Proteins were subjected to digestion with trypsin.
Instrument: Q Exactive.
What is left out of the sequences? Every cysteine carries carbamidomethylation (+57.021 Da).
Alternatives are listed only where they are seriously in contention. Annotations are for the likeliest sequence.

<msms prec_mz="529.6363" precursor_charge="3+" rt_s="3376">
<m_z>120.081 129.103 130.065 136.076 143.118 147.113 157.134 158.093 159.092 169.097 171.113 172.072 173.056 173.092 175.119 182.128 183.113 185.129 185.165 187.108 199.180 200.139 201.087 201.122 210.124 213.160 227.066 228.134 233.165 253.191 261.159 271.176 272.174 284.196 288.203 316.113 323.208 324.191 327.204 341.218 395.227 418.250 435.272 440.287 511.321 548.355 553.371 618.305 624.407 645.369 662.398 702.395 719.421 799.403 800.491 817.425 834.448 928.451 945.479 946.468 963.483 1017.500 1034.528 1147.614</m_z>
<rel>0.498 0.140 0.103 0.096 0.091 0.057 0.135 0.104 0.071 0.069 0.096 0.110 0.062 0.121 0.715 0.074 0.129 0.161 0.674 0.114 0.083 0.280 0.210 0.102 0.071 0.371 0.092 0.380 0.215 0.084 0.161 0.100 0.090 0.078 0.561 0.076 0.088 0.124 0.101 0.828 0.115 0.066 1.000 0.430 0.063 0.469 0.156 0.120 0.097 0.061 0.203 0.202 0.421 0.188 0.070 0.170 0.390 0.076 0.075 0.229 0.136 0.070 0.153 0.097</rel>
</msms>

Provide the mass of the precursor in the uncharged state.
Using (m/z − 1.00728) × 3, the mass is 1585.887 Da.

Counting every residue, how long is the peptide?
Peptide length = 14 residues.

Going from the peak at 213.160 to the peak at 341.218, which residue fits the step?
The peaks are 128.058 apart, matching glutamine (Q) with residue mass 128.059.

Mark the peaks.
F immonium = 120.081; int. LA-CO = 157.134; y1-NH3 = 158.093; int. GN = 172.072; int. DG = 173.056; int. AE-CO = 173.092; y1 = 175.119; int. LA = 185.129; a2 = 185.165; int. VQ-CO = 200.139; int. AE = 201.087; b2 = 213.160; int. VQ = 228.134; int. LF-CO = 233.165; int. LF = 261.159; y2-NH3 = 271.176; int. VLA = 284.196; y2 = 288.203; int. AED = 316.113; b3-H2O = 323.208; b3-NH3 = 324.191; int. VQV = 327.204; b3 = 341.218; y3-NH3 = 418.250; y3 = 435.272; b4 = 440.287; y4 = 548.355; b5 = 553.371; b6 = 624.407; y5-NH3 = 645.369; y5 = 662.398; y6-NH3 = 702.395; y6 = 719.421; y7-NH3 = 817.425; y7 = 834.448; y8-H2O = 945.479; y8-NH3 = 946.468; y8 = 963.483; y9-NH3 = 1017.500; y9 = 1034.528; y10 = 1147.614

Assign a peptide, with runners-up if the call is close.
LVQVLAEDGNLFLR
Assignment confidence: firm, 99%

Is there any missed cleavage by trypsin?
No, none.

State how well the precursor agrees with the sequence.
Referenced to the computed m/z of 529.6349, the error is +2.7 ppm.

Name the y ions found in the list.
y1, y2, y3, y4, y5, y6, y7, y8, y9 and y10.

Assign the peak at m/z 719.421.
m/z 719.421 corresponds to y6, i.e. the last 6 residues (GNLFLR), charge 1+.